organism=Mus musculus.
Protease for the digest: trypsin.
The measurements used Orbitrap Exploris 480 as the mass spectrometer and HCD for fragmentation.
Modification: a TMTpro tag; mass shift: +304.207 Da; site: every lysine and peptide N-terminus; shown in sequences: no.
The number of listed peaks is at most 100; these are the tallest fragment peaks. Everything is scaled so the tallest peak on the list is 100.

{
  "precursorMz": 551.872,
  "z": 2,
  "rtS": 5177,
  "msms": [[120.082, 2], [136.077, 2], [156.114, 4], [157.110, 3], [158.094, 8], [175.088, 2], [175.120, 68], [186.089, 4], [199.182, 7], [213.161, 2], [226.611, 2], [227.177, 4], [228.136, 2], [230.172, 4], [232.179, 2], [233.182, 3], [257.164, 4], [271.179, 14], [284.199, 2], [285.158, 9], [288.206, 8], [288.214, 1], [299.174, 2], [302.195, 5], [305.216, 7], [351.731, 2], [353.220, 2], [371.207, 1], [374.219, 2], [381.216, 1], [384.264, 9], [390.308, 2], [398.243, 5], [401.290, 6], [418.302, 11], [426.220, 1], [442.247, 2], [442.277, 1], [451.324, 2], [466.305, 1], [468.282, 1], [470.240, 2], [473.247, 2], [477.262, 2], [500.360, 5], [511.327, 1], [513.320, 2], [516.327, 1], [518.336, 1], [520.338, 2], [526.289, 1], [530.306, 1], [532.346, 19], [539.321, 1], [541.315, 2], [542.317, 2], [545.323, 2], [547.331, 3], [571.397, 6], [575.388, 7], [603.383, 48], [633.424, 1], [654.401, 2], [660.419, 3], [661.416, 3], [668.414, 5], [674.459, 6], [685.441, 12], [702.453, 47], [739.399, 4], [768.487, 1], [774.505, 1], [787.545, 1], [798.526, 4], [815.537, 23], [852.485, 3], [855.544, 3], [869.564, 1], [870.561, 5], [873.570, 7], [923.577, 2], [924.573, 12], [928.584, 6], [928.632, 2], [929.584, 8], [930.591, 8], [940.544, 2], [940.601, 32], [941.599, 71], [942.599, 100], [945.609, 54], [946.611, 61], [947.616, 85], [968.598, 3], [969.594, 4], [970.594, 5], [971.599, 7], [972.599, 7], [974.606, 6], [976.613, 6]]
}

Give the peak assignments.
y1 +R = 175.12; y2 +I = 288.21; y3 +L = 401.29; y4 +V = 500.36; y5 +A = 571.40; y6 +N = 685.44; b1 +L = 418.30; b2 +N = 532.35; b3 +A = 603.38; b4 +V = 702.45; b5 +L = 815.54; y1-H2O = 157.11; y1-NH3 = 158.09; y2-NH3 = 271.18; y3-NH3 = 384.26; y6-NH3 = 668.41; a1 = 390.31; a3 = 575.39; a4 = 674.46; a5 = 787.55; internal AVL = 284.20; internal NAV = 285.16; internal NAVL = 398.24; intact tag = 305.22

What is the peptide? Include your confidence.
LNAVLIR
Estimated confidence: firm
Other contenders: -

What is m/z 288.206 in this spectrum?
The ion observed at m/z 288.206 is y2. It represents the last 2 residues (IR), charge 1+.